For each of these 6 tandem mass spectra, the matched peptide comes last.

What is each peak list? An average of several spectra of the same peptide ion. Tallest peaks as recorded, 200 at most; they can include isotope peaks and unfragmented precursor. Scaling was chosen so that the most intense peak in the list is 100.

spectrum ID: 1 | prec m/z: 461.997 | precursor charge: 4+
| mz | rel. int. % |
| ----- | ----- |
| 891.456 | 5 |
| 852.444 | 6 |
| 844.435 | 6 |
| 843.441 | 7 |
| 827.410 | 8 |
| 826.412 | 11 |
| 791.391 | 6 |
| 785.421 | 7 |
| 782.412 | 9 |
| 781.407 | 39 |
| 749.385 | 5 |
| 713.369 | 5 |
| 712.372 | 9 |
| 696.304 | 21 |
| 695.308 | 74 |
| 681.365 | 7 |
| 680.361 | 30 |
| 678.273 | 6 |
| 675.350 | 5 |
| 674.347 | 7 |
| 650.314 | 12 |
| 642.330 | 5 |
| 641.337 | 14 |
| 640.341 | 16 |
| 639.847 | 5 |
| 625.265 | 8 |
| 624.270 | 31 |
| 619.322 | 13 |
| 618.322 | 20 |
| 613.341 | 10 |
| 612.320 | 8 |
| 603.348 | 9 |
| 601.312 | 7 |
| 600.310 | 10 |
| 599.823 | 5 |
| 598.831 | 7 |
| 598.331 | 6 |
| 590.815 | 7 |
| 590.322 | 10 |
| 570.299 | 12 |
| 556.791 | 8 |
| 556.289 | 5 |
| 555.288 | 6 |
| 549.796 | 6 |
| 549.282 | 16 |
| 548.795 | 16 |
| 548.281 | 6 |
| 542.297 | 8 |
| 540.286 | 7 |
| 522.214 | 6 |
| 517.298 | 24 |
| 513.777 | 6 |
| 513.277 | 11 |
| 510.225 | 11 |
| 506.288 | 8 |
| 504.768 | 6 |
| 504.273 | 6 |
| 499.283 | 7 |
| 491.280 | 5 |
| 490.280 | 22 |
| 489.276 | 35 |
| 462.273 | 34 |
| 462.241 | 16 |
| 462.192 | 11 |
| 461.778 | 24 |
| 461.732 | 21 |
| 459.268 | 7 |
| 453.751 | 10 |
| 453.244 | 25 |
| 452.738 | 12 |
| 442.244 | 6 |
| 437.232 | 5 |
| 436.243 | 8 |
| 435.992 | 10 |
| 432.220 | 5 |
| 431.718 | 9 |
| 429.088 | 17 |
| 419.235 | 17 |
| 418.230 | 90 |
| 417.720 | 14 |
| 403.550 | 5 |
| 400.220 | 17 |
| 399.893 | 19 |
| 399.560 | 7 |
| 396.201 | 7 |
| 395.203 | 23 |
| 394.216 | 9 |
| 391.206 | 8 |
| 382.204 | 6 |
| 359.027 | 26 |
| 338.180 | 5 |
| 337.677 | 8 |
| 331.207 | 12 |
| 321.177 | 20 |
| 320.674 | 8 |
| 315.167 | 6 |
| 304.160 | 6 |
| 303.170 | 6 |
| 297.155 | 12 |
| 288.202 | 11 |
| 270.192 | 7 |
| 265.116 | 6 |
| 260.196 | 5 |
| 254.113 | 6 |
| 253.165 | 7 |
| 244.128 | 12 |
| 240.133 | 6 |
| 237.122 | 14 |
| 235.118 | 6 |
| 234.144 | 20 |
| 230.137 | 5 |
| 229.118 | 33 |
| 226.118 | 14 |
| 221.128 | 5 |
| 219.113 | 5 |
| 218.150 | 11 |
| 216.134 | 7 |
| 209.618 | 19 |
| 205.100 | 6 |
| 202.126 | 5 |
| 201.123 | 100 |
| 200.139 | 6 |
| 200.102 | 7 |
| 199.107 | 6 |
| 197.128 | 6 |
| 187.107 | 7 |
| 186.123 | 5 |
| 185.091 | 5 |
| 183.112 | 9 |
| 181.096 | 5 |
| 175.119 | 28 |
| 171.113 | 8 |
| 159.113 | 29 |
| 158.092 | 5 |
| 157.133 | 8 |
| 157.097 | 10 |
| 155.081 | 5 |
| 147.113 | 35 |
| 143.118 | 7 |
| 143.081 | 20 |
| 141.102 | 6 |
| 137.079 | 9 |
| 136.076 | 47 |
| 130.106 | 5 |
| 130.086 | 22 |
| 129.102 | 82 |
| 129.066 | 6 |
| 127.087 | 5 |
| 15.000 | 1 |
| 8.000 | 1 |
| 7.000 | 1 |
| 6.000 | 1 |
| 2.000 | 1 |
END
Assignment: IRN[Deamidated]GQAANKAAVTMPSSK
Posterior probability: 0.90
Other candidates: IRNGQAAN[Deamidated]KAAVTMPSSK 0.05
Too few site-determining ions to place the modification firmly.
Chemical formula: C76H133N25O26S | Calculated mass: 1843.9574 Da | From protein: Small ribosomal subunit protein uS8 (rpsH, P0A7W7)
Assigned peaks (first sequence):
127.087  b2-17^2
129.102  y1-18
130.086  y1-17
130.106  y1-18 M+1
147.113  y1
209.618  y4^2
216.134  y2-18
234.144  y2
253.165  b2-17
270.192  b2
303.170  y3-18
321.177  y3
400.220  y4-18
418.230  y4
419.235  y4 M+1
437.232  y9-18^2
442.244  b4
504.273  b10-18^2
504.768  b10-17^2
513.277  b10^2
513.777  b10^2 M+1
540.286  b11-17^2
542.297  a5
548.795  b11^2
570.299  b5
598.331  b12^2
598.831  b12^2 M+1
639.847  b13-18^2
640.341  b13-17^2
650.314  y6
712.372  b7
713.369  b7 M+1
749.385  y7
826.412  b8
827.410  b8 M+1
891.456  y9

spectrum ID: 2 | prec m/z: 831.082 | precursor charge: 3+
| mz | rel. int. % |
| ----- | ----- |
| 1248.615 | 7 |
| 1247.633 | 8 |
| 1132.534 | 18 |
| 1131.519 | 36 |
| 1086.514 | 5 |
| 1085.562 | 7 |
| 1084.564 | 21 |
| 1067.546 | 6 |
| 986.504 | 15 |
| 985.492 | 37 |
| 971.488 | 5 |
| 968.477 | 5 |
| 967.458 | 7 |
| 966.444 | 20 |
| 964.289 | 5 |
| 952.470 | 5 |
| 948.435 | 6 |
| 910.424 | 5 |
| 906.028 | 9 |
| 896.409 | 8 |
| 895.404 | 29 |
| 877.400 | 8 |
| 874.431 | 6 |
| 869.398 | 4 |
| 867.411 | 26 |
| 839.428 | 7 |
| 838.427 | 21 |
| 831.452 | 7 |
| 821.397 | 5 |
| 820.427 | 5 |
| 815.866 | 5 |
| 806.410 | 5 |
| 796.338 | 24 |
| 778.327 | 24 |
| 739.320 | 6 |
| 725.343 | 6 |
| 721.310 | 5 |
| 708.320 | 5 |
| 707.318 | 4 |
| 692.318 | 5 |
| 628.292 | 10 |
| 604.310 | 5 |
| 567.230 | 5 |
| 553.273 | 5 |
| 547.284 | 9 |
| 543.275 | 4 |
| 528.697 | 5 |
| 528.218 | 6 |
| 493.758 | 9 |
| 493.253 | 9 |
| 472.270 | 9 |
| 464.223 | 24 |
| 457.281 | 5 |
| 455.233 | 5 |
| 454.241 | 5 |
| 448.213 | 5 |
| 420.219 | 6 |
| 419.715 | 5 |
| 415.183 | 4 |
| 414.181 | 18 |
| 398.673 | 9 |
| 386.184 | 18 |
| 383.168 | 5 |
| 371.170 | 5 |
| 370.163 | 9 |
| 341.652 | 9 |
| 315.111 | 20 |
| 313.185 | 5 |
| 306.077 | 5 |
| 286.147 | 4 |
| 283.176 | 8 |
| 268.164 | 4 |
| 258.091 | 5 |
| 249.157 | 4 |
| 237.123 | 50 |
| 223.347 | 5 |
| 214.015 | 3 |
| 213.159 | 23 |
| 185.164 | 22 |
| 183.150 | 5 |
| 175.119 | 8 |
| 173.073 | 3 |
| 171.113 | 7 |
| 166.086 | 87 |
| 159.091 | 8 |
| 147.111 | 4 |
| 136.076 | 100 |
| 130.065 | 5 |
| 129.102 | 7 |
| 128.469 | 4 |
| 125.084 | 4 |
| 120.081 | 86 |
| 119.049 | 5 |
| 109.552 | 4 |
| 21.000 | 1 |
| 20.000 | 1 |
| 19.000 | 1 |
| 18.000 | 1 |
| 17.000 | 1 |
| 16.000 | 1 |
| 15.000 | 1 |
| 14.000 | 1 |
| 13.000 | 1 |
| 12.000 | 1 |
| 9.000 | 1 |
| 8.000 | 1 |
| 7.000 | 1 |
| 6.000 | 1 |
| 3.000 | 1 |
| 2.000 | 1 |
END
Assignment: IVDADNPLFVYLPC[Carbamidomethyl]GVGGGPGGVAF
Posterior probability: 0.99
Other candidates: none
Chemical formula: C115H171N27O33S | Calculated mass: 2490.2253 Da | From protein: D-serine dehydratase (dsdA, P00926)
Assigned peaks:
120.081  immonium F
136.076  immonium Y
166.086  y1
171.113  internal VA
185.164  a2
213.159  b2
237.123  y2
258.091  internal PC[Carbamidomethyl]
315.111  internal PC[Carbamidomethyl]G
371.170  internal LPC[Carbamidomethyl]
414.181  internal PC[Carbamidomethyl]GV
415.183  internal PC[Carbamidomethyl]GV M+1
457.281  internal PLFV
528.218  internal PC[Carbamidomethyl]GVGG
547.284  y6
604.310  y7
628.292  b6
708.320  b7-17
725.343  b7
820.427  b8-18
821.397  b8-17
838.427  b8
839.428  b8 M+1
874.431  y11
968.477  b9-17
985.492  b9
986.504  b9 M+1
1067.546  b10-17
1084.564  b10
1085.562  b10 M+1
1131.519  y13
1132.534  y13 M+1
1247.633  b11

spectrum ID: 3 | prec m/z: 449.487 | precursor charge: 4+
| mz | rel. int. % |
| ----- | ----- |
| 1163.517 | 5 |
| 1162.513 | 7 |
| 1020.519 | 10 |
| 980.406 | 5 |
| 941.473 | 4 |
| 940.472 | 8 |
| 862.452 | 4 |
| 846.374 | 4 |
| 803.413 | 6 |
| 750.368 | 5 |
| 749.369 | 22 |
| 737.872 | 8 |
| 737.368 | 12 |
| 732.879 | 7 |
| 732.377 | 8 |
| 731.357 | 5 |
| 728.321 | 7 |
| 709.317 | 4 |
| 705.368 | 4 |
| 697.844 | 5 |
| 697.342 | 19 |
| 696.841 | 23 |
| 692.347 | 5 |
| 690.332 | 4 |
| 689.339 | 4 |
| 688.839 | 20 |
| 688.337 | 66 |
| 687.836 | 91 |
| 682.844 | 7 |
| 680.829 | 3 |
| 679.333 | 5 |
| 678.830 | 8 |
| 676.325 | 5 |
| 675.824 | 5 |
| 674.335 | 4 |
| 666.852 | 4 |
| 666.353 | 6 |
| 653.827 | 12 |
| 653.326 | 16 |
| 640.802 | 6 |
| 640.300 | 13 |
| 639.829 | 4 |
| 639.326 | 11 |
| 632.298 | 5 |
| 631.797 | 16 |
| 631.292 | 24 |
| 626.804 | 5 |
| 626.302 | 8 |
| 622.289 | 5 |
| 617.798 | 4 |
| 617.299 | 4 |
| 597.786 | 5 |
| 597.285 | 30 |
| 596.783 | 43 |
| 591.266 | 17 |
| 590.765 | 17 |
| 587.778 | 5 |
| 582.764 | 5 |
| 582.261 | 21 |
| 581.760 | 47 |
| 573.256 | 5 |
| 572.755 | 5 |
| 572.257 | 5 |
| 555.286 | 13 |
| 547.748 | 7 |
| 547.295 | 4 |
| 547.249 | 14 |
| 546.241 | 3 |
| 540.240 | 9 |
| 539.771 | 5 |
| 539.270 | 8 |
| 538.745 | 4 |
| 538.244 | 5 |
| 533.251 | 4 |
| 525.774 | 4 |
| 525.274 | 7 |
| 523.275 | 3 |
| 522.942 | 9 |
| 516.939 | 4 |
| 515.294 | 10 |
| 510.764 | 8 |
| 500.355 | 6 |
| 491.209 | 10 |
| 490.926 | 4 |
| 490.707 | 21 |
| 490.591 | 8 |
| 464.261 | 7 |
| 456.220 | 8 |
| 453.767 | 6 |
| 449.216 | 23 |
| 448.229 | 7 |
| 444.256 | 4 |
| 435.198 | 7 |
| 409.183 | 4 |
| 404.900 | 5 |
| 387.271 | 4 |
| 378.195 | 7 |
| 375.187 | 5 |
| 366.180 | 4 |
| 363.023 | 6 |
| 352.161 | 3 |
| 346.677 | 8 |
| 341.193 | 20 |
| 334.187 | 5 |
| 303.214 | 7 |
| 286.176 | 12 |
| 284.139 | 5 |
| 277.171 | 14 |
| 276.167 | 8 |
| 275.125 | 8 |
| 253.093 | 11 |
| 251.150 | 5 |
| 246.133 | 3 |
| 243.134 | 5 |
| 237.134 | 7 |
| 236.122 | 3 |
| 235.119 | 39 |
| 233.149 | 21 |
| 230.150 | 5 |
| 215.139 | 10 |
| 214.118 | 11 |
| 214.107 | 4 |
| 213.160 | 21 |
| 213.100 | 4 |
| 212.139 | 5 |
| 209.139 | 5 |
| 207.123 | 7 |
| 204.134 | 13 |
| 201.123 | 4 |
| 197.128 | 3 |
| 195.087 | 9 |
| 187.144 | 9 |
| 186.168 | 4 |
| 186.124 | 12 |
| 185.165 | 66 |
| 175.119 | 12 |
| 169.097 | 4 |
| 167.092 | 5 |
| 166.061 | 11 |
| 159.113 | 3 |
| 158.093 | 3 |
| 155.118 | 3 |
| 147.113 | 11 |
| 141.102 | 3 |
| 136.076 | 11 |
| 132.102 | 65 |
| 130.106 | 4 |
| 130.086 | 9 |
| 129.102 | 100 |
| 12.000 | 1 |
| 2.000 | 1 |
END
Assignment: IVSTQHHHHDLSVATL
Posterior probability: 0.99
Other candidates: none
Chemical formula: C78H123N25O24 | Calculated mass: 1793.9173 Da | From protein: Nickel-responsive regulator (nikR, P0A6Z6)
Assigned peaks:
132.102  y1
185.165  a2
186.168  a2 M+1
213.160  b2
215.139  y2-18
233.149  y2
286.176  y3-18
366.180  internal HDL
539.270  b9^2
539.771  b9^2 M+1
540.240  internal QHHH
555.286  b15^3
587.778  b10-18^2
596.783  b10^2
597.285  b10^2 M+1
597.786  b10^2 M+2
653.326  b11^2
653.827  b11^2 M+1
666.353  b6
687.836  b12-18^2
688.337  b12-18^2 M+1
688.839  b12-18^2 M+2
689.339  b12-18^2 M+3
696.841  b12^2
697.342  b12^2 M+1
697.844  b12^2 M+2
737.368  b13-18^2
737.872  b13-18^2 M+1
803.413  b7
940.472  b8
941.473  b8 M+1

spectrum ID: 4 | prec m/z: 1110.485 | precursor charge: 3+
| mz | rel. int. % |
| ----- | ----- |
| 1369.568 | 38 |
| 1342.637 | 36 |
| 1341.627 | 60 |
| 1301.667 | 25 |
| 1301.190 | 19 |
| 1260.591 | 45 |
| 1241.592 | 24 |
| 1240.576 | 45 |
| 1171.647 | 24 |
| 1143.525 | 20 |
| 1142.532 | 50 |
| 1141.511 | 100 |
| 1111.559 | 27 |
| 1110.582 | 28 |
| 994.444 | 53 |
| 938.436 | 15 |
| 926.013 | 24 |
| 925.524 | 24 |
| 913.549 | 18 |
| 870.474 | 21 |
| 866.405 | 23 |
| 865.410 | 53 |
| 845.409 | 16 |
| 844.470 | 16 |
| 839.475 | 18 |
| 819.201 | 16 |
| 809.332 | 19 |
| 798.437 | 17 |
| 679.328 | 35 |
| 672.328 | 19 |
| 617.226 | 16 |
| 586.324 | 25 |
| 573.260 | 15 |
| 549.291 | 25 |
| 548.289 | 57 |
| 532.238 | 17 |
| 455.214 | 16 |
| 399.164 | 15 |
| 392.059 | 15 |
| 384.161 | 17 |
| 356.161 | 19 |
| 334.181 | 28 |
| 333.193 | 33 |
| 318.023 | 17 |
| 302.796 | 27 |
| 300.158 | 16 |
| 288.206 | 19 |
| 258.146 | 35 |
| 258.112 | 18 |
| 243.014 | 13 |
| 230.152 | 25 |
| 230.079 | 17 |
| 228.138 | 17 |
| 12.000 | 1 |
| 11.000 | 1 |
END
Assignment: IGYYAQDHEYEFEN[Deamidated]DLTVFEWMSQWK
Posterior probability: 0.90
Other candidates: none
Chemical formula: C155H205N33O48S | Calculated mass: 3328.4335 Da | From protein: Probable ATP-binding protein YbiT (ybiT, P0A9U3)
Assigned peaks:
333.193  y2
334.181  b3
384.161  internal GYY
548.289  y4
549.291  y4 M+1
679.328  y5
865.410  y6
866.405  y6 M+1
994.444  y7
1141.511  y8
1142.532  y8 M+1
1143.525  y8 M+2
1240.576  b10
1241.592  b10 M+1
1341.627  y10
1342.637  y10 M+1
1369.568  b11

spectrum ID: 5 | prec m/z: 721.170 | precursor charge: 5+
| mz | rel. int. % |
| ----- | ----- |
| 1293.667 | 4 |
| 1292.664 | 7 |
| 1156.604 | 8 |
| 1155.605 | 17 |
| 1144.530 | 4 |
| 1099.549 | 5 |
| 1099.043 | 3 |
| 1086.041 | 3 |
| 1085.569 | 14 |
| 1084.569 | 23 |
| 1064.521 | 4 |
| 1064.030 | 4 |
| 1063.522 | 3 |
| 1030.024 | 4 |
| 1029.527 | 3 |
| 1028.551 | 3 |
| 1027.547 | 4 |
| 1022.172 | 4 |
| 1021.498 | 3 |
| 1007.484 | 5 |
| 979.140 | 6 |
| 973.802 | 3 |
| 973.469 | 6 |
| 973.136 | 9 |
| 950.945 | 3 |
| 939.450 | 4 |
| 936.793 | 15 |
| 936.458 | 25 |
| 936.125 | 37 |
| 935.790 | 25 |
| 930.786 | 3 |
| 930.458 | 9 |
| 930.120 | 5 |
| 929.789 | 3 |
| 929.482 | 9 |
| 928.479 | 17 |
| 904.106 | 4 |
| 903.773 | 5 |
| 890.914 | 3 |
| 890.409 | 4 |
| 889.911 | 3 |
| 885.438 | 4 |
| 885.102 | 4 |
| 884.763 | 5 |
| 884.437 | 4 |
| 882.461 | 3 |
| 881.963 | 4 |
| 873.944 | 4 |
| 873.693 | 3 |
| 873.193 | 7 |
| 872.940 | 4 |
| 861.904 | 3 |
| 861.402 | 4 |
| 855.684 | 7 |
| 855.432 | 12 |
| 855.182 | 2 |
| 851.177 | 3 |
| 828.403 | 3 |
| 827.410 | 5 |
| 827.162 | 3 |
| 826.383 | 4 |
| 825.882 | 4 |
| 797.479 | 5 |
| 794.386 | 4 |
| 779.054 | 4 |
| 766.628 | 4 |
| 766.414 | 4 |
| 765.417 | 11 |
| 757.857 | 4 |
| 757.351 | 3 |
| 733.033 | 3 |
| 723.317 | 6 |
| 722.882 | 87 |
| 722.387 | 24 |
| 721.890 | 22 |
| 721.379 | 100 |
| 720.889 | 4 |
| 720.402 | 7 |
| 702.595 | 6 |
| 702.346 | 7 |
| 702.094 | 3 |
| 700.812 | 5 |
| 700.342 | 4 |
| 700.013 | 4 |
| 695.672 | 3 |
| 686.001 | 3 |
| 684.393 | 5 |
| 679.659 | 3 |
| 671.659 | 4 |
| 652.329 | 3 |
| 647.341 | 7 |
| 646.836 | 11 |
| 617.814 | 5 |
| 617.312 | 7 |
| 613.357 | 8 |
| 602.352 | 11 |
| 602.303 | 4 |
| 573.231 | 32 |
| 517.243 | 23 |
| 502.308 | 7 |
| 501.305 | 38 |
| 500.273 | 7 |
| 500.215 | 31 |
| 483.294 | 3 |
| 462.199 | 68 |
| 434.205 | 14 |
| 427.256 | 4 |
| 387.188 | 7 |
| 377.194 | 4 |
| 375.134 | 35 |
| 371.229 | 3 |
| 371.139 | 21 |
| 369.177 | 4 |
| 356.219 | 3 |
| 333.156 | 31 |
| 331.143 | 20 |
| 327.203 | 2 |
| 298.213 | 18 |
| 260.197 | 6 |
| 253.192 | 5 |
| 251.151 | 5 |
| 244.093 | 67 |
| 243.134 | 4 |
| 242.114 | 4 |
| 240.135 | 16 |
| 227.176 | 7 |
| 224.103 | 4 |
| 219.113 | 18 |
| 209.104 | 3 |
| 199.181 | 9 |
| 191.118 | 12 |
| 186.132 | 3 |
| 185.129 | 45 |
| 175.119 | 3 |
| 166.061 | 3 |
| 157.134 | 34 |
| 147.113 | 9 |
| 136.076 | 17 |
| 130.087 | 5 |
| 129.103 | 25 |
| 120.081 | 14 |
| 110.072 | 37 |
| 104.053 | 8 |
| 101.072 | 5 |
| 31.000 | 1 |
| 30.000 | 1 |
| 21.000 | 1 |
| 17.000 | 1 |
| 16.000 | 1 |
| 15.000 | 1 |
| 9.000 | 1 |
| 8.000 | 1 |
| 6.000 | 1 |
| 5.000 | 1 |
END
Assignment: IALLEKEPGPAC[Carbamidomethyl]HQTGHNSGVIHAGVYYTPGSLK
Posterior probability: 0.99
Other candidates: none
Chemical formula: C160H249N45O48S | Calculated mass: 3600.8147 Da
Assigned peaks:
101.072  immonium Q
110.072  immonium H
129.103  y1-18
130.087  y1-17
136.076  immonium Y
147.113  y1
157.134  a2
185.129  b2
186.132  b2 M+1
224.103  internal PGS-18
242.114  internal PGS
260.197  y2
298.213  b3
356.219  internal LLE
369.177  internal EKE-18
371.229  internal LEK
387.188  internal EKE
427.256  internal ALLE
483.294  y5-18
500.273  internal LEKE
501.305  y5
502.308  y5 M+1
602.352  y6
646.836  y12^2
647.341  y12^2 M+1
700.013  b20^3
700.342  b20^3 M+1
733.033  b21^3
765.417  y7
766.414  y7 M+1
797.479  b7
828.403  y23^3
881.963  y17^2
882.461  y17^2 M+1
884.437  y25^3
884.763  y25^3 M+1
885.102  y25^3 M+2
885.438  y25^3 M+3
928.479  y8
929.482  y8 M+1
935.790  y27^3
936.125  y27^3 M+1
936.458  y27^3 M+2
936.793  y27^3 M+3
1021.498  y29^3
1027.547  y9
1028.551  y9 M+1
1029.527  y20^2
1030.024  y20^2 M+1
1084.569  y10
1085.569  y10 M+1
1099.043  b21^2
1099.549  b21^2 M+1
1155.605  y11
1156.604  y11 M+1
1292.664  y12
1293.667  y12 M+1

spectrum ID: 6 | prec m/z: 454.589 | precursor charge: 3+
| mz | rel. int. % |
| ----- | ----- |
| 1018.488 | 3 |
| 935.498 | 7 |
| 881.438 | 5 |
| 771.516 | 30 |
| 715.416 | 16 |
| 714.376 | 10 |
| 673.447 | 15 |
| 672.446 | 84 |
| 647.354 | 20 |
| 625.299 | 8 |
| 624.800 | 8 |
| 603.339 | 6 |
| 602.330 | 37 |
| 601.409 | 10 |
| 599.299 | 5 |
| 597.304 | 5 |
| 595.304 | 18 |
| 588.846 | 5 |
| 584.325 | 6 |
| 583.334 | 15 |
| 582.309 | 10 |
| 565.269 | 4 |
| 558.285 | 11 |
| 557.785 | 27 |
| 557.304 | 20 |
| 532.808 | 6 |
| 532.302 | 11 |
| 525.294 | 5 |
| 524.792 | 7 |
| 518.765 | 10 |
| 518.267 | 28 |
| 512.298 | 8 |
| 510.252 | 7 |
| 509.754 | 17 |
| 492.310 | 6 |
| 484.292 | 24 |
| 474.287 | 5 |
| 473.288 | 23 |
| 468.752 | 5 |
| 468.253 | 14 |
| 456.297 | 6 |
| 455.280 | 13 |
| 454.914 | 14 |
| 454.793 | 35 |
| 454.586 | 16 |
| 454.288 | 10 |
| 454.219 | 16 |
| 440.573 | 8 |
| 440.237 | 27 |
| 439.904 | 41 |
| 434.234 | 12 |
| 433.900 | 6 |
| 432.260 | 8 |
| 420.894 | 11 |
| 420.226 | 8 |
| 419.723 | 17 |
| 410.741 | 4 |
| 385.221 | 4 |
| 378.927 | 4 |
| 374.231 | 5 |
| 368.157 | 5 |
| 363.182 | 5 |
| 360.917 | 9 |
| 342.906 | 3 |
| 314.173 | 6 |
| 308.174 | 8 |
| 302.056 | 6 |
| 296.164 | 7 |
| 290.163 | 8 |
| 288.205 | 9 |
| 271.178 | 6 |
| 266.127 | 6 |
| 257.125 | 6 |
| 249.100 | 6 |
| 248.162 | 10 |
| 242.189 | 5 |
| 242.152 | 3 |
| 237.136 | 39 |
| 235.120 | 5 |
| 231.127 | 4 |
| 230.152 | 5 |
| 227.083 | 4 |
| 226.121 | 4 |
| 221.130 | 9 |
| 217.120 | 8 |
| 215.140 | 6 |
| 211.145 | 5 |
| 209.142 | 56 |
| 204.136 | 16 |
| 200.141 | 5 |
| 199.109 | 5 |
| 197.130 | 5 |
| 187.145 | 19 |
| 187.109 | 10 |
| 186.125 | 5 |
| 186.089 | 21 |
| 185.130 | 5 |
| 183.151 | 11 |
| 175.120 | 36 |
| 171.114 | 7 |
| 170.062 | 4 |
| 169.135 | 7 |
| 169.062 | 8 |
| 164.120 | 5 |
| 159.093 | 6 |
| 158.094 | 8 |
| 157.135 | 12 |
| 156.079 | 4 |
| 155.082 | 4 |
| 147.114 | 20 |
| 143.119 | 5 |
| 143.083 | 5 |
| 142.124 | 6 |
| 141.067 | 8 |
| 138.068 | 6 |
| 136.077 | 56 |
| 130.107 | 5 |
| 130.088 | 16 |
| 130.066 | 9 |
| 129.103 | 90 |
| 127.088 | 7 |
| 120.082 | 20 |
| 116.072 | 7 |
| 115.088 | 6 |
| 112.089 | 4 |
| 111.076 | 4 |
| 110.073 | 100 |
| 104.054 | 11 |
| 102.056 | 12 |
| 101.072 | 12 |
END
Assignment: KGAQVYIEGQLR
Posterior probability: 0.99
Other candidates: none
Chemical formula: C60H100N18O18 | Calculated mass: 1360.7463 Da | From protein: Plasmid-derived single-stranded DNA-binding protein (ssbF, P18310)
Assigned peaks:
101.072  immonium Q
102.056  immonium E
112.089  immonium R-17
120.082  b3-18^2
136.077  immonium Y
158.094  y1-17
175.120  y1
186.125  b2
257.125  internal GAQ
271.178  y2-17
288.205  y2
385.221  b4
454.586  precursor^3
454.914  precursor^3 M+1
455.280  y4-18
456.297  a5
473.288  y4
474.287  y4 M+1
484.292  b5
584.325  y5-18
602.330  y5
603.339  y5 M+1
647.354  b6
715.416  y6

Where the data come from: The sample was taken from Escherichia coli. Tandem mass spectra were obtained by HCD.